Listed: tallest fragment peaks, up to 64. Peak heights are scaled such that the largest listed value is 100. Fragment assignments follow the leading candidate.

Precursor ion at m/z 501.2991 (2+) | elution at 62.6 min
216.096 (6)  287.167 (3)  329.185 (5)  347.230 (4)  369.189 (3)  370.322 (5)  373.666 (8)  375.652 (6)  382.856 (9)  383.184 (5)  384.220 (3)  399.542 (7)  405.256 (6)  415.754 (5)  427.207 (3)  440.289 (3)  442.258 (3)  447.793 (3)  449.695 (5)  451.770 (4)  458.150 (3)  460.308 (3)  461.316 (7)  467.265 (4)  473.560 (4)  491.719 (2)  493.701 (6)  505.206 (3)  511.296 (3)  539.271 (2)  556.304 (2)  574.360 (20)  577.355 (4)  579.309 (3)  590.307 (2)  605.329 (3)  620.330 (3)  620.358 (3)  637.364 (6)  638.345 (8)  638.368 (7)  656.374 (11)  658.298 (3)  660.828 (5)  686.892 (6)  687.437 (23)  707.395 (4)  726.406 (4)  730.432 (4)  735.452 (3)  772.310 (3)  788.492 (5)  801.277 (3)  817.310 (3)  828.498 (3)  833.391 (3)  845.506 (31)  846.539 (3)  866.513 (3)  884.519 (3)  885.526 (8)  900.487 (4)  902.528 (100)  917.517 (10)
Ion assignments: 347.230: y3; 460.308: y4; 574.360: y5; 687.437: y6; 788.492: y7; 845.506: y8; 902.528: y9; 451.770: y9(2+); 828.498: y8-17; 884.519: y9-18; 637.364: b7-18; 638.345: b7-17; 216.096: int(GGT); 329.185: int(TIN); 440.289: int(INIV)
Peptide call: VGGTINIVTK
Certainty: probable
PTMs: none; Bond coverage: 7 of 9; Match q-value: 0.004; Observed mass: 1000.584 Da

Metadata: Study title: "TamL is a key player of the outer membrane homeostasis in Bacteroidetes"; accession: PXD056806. The sample derives from Flavobacterium johnsoniae. Protein cleavage by trypsin. Spectra were acquired on timsTOF Pro.